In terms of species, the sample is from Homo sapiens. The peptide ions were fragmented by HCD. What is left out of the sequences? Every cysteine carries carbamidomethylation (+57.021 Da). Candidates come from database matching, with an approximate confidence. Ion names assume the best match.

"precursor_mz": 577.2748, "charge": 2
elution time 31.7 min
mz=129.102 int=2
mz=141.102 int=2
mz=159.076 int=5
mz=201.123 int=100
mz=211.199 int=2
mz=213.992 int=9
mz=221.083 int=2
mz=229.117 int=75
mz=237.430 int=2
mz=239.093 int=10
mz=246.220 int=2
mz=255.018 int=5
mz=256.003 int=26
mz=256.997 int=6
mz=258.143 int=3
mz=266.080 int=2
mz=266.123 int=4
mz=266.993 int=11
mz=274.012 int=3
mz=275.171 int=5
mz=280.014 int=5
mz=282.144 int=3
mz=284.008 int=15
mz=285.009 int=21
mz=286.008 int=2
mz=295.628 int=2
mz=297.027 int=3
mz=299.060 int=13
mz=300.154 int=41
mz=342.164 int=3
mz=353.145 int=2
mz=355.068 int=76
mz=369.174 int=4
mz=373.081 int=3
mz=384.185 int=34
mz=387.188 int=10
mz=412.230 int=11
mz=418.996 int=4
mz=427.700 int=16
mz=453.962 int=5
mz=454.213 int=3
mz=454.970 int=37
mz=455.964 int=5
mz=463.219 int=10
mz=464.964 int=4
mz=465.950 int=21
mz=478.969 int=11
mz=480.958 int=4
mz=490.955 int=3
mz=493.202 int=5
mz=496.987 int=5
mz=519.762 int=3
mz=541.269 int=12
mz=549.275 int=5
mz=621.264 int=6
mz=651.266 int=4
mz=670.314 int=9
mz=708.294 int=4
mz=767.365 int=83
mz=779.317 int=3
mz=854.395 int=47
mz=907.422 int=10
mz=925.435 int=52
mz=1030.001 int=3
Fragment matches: 275.171 is y2 +QK, 412.230 is y3 +H, 541.269 is y4 +E, 670.314 is y5 +E, 767.365 is y6 +P, 384.185 is y6^2, 854.395 is y7 +S, 427.700 is y7^2, 925.435 is y8 +A, 463.219 is y8^2, 519.762 is y9^2 +L, 229.117 is b2 +DL, 300.154 is b3 +A, 387.188 is b4 +S, 129.102 is y1-H2O, 258.143 is y2-NH3, 907.422 is y8-H2O, 454.213 is y8-H2O^2, 282.144 is b3-H2O, 369.174 is b4-H2O, 201.123 is a2, 159.076 is AS internal, 266.123 is HQ internal, 493.202 is PEEH internal, 621.264 is PEEHQ internal
Rank 1: DLASPEEHQK
Posterior probability: 99%
Calculated mass: 1152.5411 Da
Mass error: -5.3 ppm